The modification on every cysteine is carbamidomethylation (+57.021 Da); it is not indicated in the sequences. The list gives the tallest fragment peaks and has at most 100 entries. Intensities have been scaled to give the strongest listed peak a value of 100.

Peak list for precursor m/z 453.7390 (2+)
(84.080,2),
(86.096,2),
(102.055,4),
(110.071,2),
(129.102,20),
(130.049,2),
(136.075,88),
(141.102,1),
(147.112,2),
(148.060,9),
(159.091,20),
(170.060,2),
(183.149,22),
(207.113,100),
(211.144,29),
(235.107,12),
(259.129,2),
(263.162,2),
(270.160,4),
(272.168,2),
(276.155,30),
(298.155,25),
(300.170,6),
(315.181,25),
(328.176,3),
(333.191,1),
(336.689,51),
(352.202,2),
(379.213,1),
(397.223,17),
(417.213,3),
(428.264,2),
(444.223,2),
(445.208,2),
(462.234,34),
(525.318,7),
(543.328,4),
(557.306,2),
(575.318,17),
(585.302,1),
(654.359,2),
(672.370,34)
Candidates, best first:
* AYPLWKE (almost certain, 99%)
Chemical formula: C45H63N9O11
Bonds covered: 5 of 6
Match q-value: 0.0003
Precursor neutral mass: 905.463 Da
Fragment ions:
207.113: a2
136.075: imm(Y)
336.689: y5²⁺
462.234: y3
672.370: y5
276.155: y2
211.144: internal PL
315.181: internal WK
183.149: internal PL-CO
159.091: imm(W)
575.318: y4
397.223: internal PLW
235.107: b2
148.060: y1
525.318: internal PLWK
300.170: internal LW
102.055: imm(E)
328.176: y5-NH3²⁺
84.080: imm(K-NH3)
445.208: y3-NH3
130.049: y1-H2O
259.129: y2-NH3
86.096: imm(L/I)
444.223: y3-H2O
654.359: y5-H2O
428.264: internal LWK
557.306: y4-H2O

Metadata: The biological material was derived from Prevotella intermedia ATCC 25611 = DSM 20706. Sample conditions: strain: ATCC 25611. Proteins were proteolysed with trypsin. Instrument = Orbitrap Fusion Lumos.